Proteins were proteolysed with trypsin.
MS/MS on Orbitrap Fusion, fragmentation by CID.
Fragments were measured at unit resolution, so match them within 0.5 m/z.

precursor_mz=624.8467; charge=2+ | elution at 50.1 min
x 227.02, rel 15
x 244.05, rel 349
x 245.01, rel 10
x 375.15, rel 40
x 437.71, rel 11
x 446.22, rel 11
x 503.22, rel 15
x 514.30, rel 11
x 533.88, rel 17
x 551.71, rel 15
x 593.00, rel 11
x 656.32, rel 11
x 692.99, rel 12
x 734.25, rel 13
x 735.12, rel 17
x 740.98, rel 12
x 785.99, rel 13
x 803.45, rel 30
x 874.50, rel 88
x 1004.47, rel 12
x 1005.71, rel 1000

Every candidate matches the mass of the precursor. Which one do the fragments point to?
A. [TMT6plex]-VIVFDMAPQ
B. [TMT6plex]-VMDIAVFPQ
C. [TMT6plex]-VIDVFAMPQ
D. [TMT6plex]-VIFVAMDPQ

(C)
Matches (b and y ions) = 4 for A, 2 for B, 8 for C and 2 for D.

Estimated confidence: confident, 99%
Peak assignments: 244.05 -> y2, 375.15 -> y3, 803.45 -> b5, 874.50 -> b6, 1005.71 -> b7